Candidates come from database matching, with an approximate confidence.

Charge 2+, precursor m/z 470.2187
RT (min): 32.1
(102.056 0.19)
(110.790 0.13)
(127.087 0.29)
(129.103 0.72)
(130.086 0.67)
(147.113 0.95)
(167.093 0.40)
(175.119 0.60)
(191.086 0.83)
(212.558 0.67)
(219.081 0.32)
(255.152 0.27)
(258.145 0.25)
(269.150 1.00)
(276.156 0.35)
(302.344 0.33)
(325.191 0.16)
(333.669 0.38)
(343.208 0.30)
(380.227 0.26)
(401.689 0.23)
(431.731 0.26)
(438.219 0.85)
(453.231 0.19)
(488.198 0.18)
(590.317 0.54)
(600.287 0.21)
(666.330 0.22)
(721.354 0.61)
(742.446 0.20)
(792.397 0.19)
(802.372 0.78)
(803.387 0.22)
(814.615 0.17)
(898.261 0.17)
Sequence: M[+15.9949]AMSNLEK [confident]
Elemental formula: C37H66N10O14S2
Share of listed intensity explained: 47%
Source protein: Peroxisomal acyl-coenzyme A thioester hydrolase 1 (TES1, P41903)
Observed mass: 938.423 Da
Order not shown by the fragments: S4-L6
Marked peaks:
(102.056 0.19) = Imm-E
(110.790 0.13) = none
(127.087 0.29) = none
(129.103 0.72) = y(1)-H2O
(130.086 0.67) = y(1)-NH3
(147.113 0.95) = y(1)
(167.093 0.40) = none
(175.119 0.60) = none
(191.086 0.83) = a(2)
(212.558 0.67) = none
(219.081 0.32) = b(2)
(255.152 0.27) = none
(258.145 0.25) = y(2)-H2O
(269.150 1.00) = none
(276.156 0.35) = y(2)
(302.344 0.33) = none
(325.191 0.16) = none
(333.669 0.38) = none
(343.208 0.30) = none
(380.227 0.26) = none
(401.689 0.23) = none
(431.731 0.26) = none
(438.219 0.85) = precursor-CH4SO 2+
(453.231 0.19) = none
(488.198 0.18) = none
(590.317 0.54) = y(5)
(600.287 0.21) = b(6)-CH4SO
(666.330 0.22) = none
(721.354 0.61) = y(6)
(742.446 0.20) = none
(792.397 0.19) = y(7)
(802.372 0.78) = none
(803.387 0.22) = none
(814.615 0.17) = none
(898.261 0.17) = none

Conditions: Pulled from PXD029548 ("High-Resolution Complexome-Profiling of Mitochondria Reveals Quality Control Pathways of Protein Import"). Species: Saccharomyces cerevisiae. Sample conditions: material: isolated mitochondria; extract: digitonin-solubilised protein complexes, blue native gel slice; fraction: gel slice 113. Proteins were subjected to digestion with trypsin. The data come from Orbitrap Exploris 480.